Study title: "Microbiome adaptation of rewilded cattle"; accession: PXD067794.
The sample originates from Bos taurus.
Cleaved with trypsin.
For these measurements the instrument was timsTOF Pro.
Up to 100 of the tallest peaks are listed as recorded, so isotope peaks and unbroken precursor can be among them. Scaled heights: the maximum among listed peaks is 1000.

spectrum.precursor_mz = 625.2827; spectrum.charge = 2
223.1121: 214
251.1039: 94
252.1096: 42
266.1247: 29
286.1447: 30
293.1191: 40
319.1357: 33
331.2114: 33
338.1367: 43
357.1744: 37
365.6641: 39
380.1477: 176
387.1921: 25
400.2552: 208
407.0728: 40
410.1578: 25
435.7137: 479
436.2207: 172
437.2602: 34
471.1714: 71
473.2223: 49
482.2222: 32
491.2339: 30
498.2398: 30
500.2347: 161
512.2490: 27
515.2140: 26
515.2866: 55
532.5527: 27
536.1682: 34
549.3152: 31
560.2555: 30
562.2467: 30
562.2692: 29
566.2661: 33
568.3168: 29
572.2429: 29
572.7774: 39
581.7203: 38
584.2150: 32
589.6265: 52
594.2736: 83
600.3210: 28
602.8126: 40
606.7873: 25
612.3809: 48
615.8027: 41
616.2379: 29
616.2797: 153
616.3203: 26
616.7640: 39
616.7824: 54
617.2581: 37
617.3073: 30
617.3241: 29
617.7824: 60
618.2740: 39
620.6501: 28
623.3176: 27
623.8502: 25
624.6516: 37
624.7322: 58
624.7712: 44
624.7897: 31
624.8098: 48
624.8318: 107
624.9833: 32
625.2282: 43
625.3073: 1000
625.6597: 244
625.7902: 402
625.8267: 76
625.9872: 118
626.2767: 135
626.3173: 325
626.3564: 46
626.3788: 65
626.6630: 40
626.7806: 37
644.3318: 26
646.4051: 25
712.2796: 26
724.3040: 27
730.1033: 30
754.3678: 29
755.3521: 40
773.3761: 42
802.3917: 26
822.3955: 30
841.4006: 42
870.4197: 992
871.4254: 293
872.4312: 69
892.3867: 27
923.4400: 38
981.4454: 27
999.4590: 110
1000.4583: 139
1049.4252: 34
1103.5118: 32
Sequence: SYEPQ[Deamidated]EDPGVK, probability 99%
Modified residues: deamidation on Q5
Molecular formula: C54H80N12O22
Precursor error: -0.1 ppm
Bonds covered: 6 of 10
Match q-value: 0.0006
Taxon: Bos taurus
Fragment matches: 400.2552 -> y(4), 515.2866 -> y(5) +D, 644.3318 -> y(6) +E, 773.3761 -> y(7) +Q[Deamidated], 387.1921 -> y(7)^2, 870.4197 -> y(8) +P, 435.7137 -> y(8)^2, 999.4590 -> y(9) +E, 500.2347 -> y(9)^2, 251.1039 -> b(2) +SY, 380.1477 -> b(3) +E, 755.3521 -> y(7)-H2O, 981.4454 -> y(9)-H2O, 491.2339 -> y(9)-H2O^2, 223.1121 -> a(2), 616.2797 -> prec-H2O^2, 616.7640 -> prec-NH3^2, 471.1714 -> int PQ[Deamidated]ED, 616.7824 -> prec-H2O^2+i, 871.4254 -> y(8)+i, 872.4312 -> y(8)+2i